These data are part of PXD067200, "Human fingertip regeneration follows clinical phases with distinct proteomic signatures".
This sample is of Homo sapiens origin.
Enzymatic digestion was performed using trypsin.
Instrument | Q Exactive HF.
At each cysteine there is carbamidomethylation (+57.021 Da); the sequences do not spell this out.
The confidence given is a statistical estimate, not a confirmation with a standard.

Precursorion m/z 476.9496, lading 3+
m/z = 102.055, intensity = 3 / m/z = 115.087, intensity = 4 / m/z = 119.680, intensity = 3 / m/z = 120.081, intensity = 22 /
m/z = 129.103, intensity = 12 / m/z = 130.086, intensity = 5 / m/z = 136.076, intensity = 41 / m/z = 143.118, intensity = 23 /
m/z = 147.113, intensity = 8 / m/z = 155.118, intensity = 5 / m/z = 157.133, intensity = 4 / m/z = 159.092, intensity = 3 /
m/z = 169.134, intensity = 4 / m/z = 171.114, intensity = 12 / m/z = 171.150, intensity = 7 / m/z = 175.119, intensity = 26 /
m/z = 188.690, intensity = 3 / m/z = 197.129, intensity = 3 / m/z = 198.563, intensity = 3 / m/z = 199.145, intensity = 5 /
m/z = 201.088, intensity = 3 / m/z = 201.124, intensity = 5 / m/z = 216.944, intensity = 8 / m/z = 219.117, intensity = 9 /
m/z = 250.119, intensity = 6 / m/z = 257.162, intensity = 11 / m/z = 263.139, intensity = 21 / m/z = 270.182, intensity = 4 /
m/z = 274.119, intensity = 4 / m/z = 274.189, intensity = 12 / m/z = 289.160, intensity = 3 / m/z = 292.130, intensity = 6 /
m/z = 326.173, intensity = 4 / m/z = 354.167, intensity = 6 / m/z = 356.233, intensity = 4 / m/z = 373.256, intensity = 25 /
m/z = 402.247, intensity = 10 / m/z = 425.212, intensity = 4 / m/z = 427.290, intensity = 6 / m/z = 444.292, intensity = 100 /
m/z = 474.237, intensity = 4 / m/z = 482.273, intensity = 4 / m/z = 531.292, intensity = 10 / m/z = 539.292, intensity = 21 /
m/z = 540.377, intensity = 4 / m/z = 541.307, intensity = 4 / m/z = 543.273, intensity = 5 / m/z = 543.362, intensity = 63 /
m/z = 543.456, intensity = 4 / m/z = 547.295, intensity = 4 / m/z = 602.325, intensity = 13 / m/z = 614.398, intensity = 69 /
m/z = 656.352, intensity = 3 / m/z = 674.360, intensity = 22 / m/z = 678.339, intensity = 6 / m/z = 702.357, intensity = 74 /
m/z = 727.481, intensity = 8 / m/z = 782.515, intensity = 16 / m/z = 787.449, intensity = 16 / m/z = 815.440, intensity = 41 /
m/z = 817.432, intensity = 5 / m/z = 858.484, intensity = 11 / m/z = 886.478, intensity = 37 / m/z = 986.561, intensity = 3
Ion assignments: 102.055 (imm. E), 136.076 (imm. Y), 143.118 (AV-CO internal), 169.134 (PV-CO internal), 171.114 (AV internal), 171.150 (VV-CO internal), 175.119 (y1), 197.129 (PV internal), 199.145 (VV internal), 257.162 (y2-NH3), 270.182 (VAV internal), 274.189 (y2), 326.173 (PVE internal), 356.233 (y3-NH3), 373.256 (y3), 444.292 (y4), 482.273 (b4), 539.292 (b5), 543.362 (y5), 614.398 (y6), 674.360 (a6), 702.357 (b6), 727.481 (y7), 787.449 (a7), 815.440 (b7), 858.484 (a8), 886.478 (b8)
Call: RPVEGYLAVAVVR - 99%
Modified residues: none; Elemental formula: C65H109N19O17; Theoretical neutral mass: 1427.8249 Da; Precursor error: +1.5 ppm; Share of listed intensity explained: 73%; Backbone bonds with an ion: 9 of 12; Termini: one end was not made by the enzyme